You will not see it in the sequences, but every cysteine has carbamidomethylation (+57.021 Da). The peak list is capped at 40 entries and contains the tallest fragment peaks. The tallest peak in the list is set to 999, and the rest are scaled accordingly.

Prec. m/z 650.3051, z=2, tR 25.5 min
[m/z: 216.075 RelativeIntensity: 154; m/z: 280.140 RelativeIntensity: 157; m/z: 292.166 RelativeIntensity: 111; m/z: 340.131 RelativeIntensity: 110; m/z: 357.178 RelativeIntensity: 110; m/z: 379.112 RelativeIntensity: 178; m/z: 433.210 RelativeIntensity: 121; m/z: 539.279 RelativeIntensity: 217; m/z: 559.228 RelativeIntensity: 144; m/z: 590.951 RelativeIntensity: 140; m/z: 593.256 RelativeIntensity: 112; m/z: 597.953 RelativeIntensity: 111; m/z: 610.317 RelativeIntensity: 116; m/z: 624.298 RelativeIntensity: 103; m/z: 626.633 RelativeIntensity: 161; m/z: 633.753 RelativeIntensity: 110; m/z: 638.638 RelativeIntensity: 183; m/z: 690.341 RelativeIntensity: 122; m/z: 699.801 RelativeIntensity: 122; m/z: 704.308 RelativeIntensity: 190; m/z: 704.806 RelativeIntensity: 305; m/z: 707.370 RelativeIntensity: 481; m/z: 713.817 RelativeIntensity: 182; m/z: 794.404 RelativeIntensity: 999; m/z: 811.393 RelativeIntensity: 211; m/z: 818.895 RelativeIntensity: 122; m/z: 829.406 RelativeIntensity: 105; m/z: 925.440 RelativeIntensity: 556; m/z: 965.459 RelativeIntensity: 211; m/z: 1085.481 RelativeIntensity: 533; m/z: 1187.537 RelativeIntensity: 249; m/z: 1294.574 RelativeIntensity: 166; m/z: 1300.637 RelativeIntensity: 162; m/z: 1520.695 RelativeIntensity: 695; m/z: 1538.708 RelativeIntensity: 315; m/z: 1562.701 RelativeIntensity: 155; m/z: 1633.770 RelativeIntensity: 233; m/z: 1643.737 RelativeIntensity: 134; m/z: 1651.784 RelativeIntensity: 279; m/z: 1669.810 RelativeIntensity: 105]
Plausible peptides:
1. ITCMSPATYQK (prob. 0.99)
Formula: C55H90N14O18S2
Theoretical neutral mass: 1298.5999 Da
Matched intensity: 37%
Backbone bonds with an ion: 6 of 10
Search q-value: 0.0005
Ions assigned:
794.40 → y7
925.44 → y8
1085.48 → y9
707.37 → y6
539.28 → y4
379.11 → internal CMS
690.34 → y6-17
610.32 → y5
357.18 → internal SPAT

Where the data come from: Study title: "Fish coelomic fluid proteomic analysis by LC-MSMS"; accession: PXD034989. The peptides come from proteins digested with trypsin. MS used: timsTOF Pro.